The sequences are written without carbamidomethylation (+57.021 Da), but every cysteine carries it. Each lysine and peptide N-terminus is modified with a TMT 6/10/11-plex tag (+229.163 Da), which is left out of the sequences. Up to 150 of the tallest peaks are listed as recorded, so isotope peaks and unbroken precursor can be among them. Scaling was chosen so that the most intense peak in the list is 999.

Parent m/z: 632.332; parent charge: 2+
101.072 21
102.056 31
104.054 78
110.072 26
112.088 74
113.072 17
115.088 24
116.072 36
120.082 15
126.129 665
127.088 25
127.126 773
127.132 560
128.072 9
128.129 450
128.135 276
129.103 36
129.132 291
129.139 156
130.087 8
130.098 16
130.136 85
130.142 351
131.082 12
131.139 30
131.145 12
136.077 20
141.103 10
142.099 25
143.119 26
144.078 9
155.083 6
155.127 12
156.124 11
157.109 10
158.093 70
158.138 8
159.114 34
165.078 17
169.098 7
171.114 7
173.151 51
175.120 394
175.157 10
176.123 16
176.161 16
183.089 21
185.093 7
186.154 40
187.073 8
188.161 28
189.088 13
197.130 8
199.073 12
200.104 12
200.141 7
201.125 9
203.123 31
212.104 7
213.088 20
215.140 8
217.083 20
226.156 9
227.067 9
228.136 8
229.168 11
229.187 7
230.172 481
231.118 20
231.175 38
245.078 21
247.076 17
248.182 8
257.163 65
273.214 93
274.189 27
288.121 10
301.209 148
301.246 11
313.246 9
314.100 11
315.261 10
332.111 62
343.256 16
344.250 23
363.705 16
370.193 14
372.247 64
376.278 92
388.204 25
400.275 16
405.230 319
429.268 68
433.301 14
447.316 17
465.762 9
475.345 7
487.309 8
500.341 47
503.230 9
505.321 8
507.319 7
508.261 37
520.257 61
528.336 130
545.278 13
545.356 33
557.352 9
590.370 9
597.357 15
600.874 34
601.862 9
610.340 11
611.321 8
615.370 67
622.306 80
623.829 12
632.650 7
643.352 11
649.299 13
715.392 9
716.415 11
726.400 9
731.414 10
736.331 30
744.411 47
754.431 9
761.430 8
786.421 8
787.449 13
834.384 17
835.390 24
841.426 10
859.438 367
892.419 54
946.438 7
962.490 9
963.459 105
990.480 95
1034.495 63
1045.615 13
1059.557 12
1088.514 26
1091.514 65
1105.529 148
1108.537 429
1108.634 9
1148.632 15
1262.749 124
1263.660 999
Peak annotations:
175.120: y1 +R
274.189: y2 +V
405.230: y3 +M
520.257: y4 +D
649.299: y5 +E
736.331: y6 +S
892.419: y8 +GV
963.459: y9 +A
301.209: b1 +A
372.247: b2 +A
429.268: b3 +G
528.336: b4 +V
615.370: b5 +S
744.411: b6 +E
859.438: b7 +D
990.480: b8 +M
157.109: y1-H2O
158.093: y1-NH3
257.163: y2-NH3
388.204: y3-NH3
503.230: y4-NH3
946.438: y9-NH3
597.357: b5-H2O
726.400: b6-H2O
841.426: b7-H2O
273.214: a1
344.250: a2
500.341: a4
716.415: a6
962.490: a8
1263.660: precursor
228.136: internal-AGV
314.100: internal-SED-H2O
332.111: internal-SED
102.056: immonium E
104.054: immonium M
112.088: immonium R-NH3
230.172: cleaved tag
126.129: reporter ion
127.126: reporter ion
127.132: reporter ion
128.129: reporter ion
128.135: reporter ion
129.132: reporter ion
129.139: reporter ion
130.136: reporter ion
130.142: reporter ion
131.139: reporter ion
131.145: reporter ion
176.123: y1 isotope
231.175: cleaved tag isotope
Best hit: AAGVSEDMVR
Chance of being right: 99%
Elemental formula: C49[13C]4H91N14[15N]O18S
Calculated monoisotopic mass: 1262.6492 Da
Matched intensity: 77%
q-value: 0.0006
Observed mass: 1262.649 Da
Order not shown by the fragments: none

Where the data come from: organism=Cupriavidus necator H16. Protease for the digest: trypsin. The spectra were recorded on Q Exactive. Processing: isotope clusters collapsed and converted to charge 1; other peaks left as measured.